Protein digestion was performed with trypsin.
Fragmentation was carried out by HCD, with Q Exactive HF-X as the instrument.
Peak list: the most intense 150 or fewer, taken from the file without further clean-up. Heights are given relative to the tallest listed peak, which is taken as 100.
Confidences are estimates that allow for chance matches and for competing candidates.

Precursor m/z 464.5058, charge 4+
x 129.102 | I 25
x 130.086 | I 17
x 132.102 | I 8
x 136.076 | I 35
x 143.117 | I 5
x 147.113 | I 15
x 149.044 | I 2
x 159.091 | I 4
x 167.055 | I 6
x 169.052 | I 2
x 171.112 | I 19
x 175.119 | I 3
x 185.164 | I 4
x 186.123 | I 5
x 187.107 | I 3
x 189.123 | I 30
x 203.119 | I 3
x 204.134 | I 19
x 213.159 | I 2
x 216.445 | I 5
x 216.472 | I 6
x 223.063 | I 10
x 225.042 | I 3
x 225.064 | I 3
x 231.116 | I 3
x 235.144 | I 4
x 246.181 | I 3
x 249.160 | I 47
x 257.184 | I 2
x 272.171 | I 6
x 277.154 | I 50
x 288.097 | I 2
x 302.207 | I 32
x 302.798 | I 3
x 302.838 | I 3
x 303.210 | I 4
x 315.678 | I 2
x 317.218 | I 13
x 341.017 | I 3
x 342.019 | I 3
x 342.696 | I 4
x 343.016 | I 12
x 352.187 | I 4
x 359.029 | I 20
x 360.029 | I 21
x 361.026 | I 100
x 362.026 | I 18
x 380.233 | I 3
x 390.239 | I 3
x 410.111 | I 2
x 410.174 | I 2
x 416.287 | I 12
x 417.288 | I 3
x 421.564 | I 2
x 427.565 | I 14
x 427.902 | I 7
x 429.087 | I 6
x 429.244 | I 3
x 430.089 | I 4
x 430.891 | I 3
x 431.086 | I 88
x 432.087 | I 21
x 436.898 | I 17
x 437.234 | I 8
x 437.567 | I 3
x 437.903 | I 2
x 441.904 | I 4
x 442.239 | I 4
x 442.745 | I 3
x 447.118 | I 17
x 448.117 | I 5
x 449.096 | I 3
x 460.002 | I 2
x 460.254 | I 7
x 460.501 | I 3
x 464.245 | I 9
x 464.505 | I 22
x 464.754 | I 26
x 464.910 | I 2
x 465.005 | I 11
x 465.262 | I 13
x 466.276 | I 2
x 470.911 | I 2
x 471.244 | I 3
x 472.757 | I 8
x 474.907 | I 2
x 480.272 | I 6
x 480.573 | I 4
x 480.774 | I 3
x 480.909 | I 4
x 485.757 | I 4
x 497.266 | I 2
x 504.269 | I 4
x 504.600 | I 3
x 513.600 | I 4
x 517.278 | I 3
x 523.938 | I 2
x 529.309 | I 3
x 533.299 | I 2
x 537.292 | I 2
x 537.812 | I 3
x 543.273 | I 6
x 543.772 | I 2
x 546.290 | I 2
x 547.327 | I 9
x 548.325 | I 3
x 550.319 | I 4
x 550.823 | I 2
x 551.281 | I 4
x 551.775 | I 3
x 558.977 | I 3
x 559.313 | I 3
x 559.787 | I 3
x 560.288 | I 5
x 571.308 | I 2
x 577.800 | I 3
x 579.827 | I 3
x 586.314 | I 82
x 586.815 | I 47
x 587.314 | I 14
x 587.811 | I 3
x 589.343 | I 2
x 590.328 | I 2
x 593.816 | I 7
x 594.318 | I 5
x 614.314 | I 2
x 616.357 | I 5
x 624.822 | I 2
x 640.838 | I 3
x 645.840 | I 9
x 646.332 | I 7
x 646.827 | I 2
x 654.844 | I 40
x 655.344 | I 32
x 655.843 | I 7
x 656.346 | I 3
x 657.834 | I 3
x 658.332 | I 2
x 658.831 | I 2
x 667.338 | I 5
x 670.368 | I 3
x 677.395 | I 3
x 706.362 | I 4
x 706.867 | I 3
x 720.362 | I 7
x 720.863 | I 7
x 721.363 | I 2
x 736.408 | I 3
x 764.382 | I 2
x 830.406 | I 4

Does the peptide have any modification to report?
No, none to report.

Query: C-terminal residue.
Lysine, symbol K.

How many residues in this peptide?
16 residues in total.

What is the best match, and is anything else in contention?
YGIRLRAEPDHMVLGK (secure, 99%)

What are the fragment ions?
| m/z | ion |
|---|---|
| 129.102 | y1-H2O |
| 130.086 | y1-NH3 |
| 136.076 | Imm-Y |
| 147.113 | y1 |
| 186.123 | y2-H2O |
| 187.107 | y2-NH3 |
| 204.134 | y2 |
| 317.218 | y3 |
| 342.696 | y6 2+ |
| 380.233 | b6 2+ |
| 416.287 | y4 |
| 417.288 | y4 isotope |
| 436.898 | b11 3+ |
| 437.234 | b11 3+ isotope |
| 437.567 | b11 3+ 2nd isotope |
| 437.903 | b11 3+ 3rd isotope |
| 460.002 | parent-H2O 4+ |
| 460.254 | parent-NH3 4+ |
| 460.501 | parent-NH3 4+ isotope |
| 464.505 | parent 4+ |
| 464.754 | parent 4+ isotope |
| 465.005 | parent 4+ 2nd isotope |
| 480.272 | b8 2+ |
| 480.573 | b12 3+ |
| 480.774 | b8 2+ isotope |
| 480.909 | b12 3+ isotope |
| 513.600 | b13 3+ |
| 547.327 | y5 |
| 548.325 | y5 isotope |
| 577.800 | b10-NH3 2+ |
| 586.314 | b10 2+ |
| 586.815 | b10 2+ isotope |
| 587.314 | b10 2+ 2nd isotope |
| 587.811 | b10 2+ 3rd isotope |
| 645.840 | b11-H2O 2+ |
| 646.332 | b11-NH3 2+ |
| 654.844 | b11 2+ |
| 655.344 | b11 2+ isotope |
| 655.843 | b11 2+ 2nd isotope |
| 656.346 | b11 2+ 3rd isotope |
| 720.362 | b12 2+ |
| 720.863 | b12 2+ isotope |
| 721.363 | b12 2+ 2nd isotope |

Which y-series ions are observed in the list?
y1, y2, y3, y4, y5 and y6.